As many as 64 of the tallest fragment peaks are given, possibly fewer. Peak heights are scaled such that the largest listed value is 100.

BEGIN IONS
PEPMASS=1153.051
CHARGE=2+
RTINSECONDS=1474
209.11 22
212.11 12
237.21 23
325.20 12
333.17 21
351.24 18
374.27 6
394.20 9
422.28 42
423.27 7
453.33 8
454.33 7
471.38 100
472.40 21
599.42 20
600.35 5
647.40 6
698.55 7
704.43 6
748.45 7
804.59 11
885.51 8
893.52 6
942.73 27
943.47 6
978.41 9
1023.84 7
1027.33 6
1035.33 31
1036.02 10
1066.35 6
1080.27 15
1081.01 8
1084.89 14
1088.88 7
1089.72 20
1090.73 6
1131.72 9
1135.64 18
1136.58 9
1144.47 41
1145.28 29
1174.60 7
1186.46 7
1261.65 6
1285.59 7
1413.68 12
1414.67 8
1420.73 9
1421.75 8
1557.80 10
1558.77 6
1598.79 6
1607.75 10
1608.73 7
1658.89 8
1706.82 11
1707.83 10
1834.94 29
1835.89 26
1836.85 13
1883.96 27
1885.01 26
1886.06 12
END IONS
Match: HVNAPGATHC(cam)ESC(cam)GEVKPNLK (prob. 0.99)
Share of listed intensity explained: 72%; Bond coverage: 14 of 20; Observed mass: 2304.087 Da; Residues whose order the peaks leave open: P5-A7, C10-E11, C13-E15, N19-L20
Fragment annotation:
ion	m/z
y3	374.27
y4	471.38
y5	599.42
y6	698.55
y10	1131.72
y12	1420.73
y13	1557.80
y14	1658.89
y17	1883.96
y17++	942.73
y19++	1035.33
y20++	1084.89
b2	237.21
b3	351.24
b4	422.28
b7	647.40
b8	748.45
b9	885.51
b11	1174.60
b12	1261.65
b15	1607.75
b15++	804.59
b16	1706.82
b17	1834.94
b20++	1080.27
y4-H2O	453.33
b3-H2O	333.17
a2	209.11
a4	394.20
prec-H2O++	1144.47
b4 M+1	423.27
y4 M+1	472.40
y5 M+1	600.35
y13 M+1	1558.77
b15 M+1	1608.73
b16 M+1	1707.83
b17 M+1	1835.89
y17 M+1	1885.01

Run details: Organism: Trypanosoma brucei. The study asks how the organizer protein RESC14 shapes protein interactions within the RNA editing substrate binding complex in Trypanosoma brucei mitochondria. RESC6 and RESC8 were TurboID-tagged in a RESC14 RNAi background, biotinylated mitochondrial proteins were pulled down with streptavidin, and the parental 29-13 cells served as the negative control. Proteins were digested with trypsin. Fragmentation was carried out by HCD, with Orbitrap Fusion Lumos as the instrument. The fragment scans are low resolution (about ±0.5 m/z).